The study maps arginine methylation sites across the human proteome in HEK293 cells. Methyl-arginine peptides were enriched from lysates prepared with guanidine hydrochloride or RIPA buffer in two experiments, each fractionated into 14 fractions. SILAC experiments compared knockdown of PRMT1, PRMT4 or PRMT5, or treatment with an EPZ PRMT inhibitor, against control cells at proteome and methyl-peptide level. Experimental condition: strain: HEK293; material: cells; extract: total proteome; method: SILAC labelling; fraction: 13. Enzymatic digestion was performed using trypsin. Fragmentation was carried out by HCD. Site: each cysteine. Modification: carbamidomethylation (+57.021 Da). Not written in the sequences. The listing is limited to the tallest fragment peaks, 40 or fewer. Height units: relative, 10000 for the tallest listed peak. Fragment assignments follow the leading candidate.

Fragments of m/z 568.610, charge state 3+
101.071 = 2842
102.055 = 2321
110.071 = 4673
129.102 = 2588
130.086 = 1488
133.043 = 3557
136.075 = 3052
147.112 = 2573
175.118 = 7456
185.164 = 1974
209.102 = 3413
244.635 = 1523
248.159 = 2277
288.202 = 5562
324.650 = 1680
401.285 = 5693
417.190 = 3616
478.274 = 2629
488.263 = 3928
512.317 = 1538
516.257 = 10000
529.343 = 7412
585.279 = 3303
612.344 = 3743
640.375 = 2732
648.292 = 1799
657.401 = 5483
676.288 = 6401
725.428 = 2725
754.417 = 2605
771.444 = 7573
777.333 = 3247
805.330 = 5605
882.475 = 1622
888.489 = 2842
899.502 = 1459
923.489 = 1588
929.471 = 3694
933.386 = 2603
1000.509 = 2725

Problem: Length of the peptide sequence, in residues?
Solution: 13 amino acid residues.

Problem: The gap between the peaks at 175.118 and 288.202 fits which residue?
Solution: For a gap of 113.084, the match is leucine or isoleucine (L/I), with residue mass 113.084.

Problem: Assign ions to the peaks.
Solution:
175.118 → y1+ +R
288.202 → y2+ +L
401.285 → y3+ +L
529.343 → y4+ +Q
657.401 → y5+ +Q
771.444 → y6+ +N
899.502 → y7+ +Q
417.190 → b3+ +MRE
516.257 → b4+ +V
676.288 → b5+ +C
805.330 → b6+ +E
933.386 → b7+ +Q
512.317 → y4-NH3+
640.375 → y5-NH3+
754.417 → y6-NH3+
882.475 → y7-NH3+
488.263 → a4+
648.292 → a5+
777.333 → a6+
101.071 → Imm-Q
102.055 → Imm-E
133.043 → Imm-C(cam)

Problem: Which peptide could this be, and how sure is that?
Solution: MREVCEQNQQLLR
Probability: 90%

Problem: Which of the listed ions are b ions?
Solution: b3, b4, b5, b6 and b7.